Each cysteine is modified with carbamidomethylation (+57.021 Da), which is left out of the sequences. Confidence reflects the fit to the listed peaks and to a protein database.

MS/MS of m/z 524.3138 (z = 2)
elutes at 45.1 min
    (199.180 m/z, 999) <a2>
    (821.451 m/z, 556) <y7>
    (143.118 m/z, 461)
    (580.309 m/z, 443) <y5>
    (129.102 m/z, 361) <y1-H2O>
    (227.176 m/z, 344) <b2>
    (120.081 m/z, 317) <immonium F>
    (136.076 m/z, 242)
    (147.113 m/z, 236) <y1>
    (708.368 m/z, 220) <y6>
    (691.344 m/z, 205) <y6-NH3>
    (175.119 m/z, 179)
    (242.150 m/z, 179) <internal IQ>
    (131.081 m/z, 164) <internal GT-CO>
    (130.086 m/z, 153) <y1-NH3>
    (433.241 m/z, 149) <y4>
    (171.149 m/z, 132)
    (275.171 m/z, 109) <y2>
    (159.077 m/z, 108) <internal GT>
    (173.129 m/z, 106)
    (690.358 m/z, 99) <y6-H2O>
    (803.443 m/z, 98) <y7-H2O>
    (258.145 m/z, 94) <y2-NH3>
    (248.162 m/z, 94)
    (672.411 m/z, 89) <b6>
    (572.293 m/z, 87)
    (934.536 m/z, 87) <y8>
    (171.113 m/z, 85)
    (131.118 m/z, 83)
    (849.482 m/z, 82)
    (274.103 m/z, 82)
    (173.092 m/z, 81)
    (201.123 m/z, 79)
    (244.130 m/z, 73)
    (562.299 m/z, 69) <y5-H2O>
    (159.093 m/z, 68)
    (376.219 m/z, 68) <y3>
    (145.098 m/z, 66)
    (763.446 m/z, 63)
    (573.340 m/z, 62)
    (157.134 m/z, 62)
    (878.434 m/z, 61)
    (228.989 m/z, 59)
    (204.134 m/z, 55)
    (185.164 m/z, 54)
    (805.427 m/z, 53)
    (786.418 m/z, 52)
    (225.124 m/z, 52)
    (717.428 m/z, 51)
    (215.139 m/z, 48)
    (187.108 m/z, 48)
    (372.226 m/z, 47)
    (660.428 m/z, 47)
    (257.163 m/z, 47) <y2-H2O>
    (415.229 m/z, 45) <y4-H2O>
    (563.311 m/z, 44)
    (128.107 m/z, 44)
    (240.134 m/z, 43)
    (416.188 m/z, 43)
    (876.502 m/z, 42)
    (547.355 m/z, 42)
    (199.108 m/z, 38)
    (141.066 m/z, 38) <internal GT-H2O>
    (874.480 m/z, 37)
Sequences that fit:
* LIIQFGTQK | confident
Mods: none; Molecular formula: C49H82N12O13; Monoisotopic mass: 1046.6124 Da; Mass error: +0.6 ppm; Bond coverage: 8 of 8; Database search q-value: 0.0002; Observed mass: 1046.613 Da; Order taken from the database: none

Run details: Digestion was done with trypsin. Fragmentation by HCD; spectra measured on Orbitrap Exploris 480.